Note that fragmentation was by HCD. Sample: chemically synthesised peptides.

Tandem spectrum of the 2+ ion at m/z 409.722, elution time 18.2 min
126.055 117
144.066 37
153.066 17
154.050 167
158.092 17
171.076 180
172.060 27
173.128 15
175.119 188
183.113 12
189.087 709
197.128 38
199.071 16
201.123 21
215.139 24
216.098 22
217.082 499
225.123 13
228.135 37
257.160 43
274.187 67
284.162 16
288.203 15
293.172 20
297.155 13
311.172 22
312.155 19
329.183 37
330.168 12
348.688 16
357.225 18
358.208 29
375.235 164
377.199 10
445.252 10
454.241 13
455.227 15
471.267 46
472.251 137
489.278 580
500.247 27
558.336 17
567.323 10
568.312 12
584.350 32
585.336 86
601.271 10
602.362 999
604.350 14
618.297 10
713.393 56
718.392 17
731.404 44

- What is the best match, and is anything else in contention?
    SELNTVR	99%

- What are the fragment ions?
  158.092 [y(1)-NH3+] | 173.128 [internal-TV-CO] | 175.119 [y(1)+] | 183.113 [internal-TV-H2O] | 189.087 [a(2)+] | 199.071 [b(2)-H2O+] | 201.123 [internal-TV] | 216.098 [internal-NT] | 217.082 [b(2)+] | 228.135 [internal-LN] | 257.160 [y(2)-NH3+] | 274.187 [y(2)+] | 293.172 [y(5)-NH3++] | 311.172 [internal-LNT-H2O] | 312.155 [b(3)-H2O+] | 329.183 [internal-LNT] | 330.168 [b(3)+] | 357.225 [y(3)-H2O+] | 358.208 [y(3)-NH3+] | 375.235 [y(3)+] | 471.267 [y(4)-H2O+] | 472.251 [y(4)-NH3+] | 489.278 [y(4)+] | 584.350 [y(5)-H2O+] | 585.336 [y(5)-NH3+] | 602.362 [y(5)+] | 713.393 [y(6)-H2O+] | 731.404 [y(6)+]

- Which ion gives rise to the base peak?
  The peak at m/z 602.362 is y(5)+: the last 5 residues (LNTVR), charge 1+.